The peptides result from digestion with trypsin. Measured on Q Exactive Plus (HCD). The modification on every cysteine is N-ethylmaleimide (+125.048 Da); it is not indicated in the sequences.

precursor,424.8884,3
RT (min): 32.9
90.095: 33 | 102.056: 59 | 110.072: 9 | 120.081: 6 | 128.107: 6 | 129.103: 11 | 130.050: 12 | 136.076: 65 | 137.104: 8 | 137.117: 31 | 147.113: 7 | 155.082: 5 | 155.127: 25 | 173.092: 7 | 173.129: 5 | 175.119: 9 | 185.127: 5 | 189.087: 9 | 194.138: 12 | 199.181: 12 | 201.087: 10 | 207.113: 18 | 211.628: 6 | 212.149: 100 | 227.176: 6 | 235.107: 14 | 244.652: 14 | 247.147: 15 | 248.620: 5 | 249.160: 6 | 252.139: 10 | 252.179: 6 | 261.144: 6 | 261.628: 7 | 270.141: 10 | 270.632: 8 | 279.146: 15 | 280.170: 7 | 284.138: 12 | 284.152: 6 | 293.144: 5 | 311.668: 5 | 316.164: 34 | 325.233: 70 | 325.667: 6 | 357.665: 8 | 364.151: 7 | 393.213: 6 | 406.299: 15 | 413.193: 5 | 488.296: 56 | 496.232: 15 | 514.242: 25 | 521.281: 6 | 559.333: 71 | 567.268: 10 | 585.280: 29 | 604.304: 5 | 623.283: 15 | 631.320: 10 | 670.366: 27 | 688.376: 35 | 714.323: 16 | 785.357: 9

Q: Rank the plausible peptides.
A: {"M[+15.9949]K[+8.0142]ETAEAYLGK[+8.0142]": "99%"}

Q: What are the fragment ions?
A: 102.056 (imm E), 136.076 (imm Y), 137.117 (y1-H2O+), 155.082 (TA-H2O internal), 155.127 (y1+), 173.092 (TA internal), 194.138 (y2-H2O+), 201.087 (AE internal), 207.113 (AY-CO internal), 212.149 (y2+), 235.107 (AY internal), 244.652 (y4++), 248.620 (b4-H2O++), 280.170 (y5++), 284.138 (b5-H2O++), 284.152 (b2+), 293.144 (b5++), 325.233 (y3+), 357.665 (b6++), 364.151 (EAY internal), 413.193 (b3+), 488.296 (y4+), 496.232 (b4-H2O+), 514.242 (b4+), 521.281 (b5-CH4SO+), 559.333 (y5+), 567.268 (b5-H2O+), 585.280 (b5+), 670.366 (y6-H2O+), 688.376 (y6+), 714.323 (b6+), 785.357 (b7+)

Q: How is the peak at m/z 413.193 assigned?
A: You are looking at b3+ at m/z 413.193, which corresponds to the first 3 residues (MKE), charge 1+.

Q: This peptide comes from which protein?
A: Heat shock 70 kDa protein cognate 4 (Hsc70-4, P11147), residues 127 to 137 (shared; other genes: 1).